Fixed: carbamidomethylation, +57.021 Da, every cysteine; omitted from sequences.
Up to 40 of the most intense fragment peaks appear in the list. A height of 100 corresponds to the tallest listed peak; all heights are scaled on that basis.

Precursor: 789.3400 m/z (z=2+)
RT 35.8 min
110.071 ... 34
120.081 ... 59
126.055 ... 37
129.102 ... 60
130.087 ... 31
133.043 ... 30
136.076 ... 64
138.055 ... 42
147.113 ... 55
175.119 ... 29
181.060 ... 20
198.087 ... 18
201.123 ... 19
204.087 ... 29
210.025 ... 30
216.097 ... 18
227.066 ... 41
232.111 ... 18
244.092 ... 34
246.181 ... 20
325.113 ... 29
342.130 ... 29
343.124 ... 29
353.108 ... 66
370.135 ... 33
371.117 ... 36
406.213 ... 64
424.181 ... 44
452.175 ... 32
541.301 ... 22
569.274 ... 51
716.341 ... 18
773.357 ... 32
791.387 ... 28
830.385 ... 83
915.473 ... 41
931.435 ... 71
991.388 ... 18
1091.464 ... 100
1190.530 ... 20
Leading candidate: QDGSVCTGGFYCVK 0.99
Modifications: only the fixed ones; Chemical formula: C66H100N18O23S2; Error: +0.3 ppm; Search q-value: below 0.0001; Residues whose order the peaks leave open: Q1-D2, G3-S4
Matched peaks: [(120.081, "immonium F"), (129.102, "y1-H2O"), (130.087, "y1-NH3"), (133.043, "immonium C(cam)"), (136.076, "immonium Y"), (147.113, "y1"), (216.097, "a2"), (227.066, "b2-NH3"), (244.092, "b2"), (246.181, "y2"), (370.135, "b4-H2O"), (371.117, "b4-NH3"), (406.213, "y3"), (569.274, "y4"), (716.341, "y5"), (773.357, "y6"), (830.385, "y7"), (931.435, "y8"), (991.388, "b10-H2O"), (1091.464, "y9"), (1190.530, "y10")]

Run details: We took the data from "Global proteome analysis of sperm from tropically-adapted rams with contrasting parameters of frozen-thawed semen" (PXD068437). In terms of species, the sample is from Ovis aries. The peptides result from digestion with trypsin. Spectrometer: Q Exactive Plus.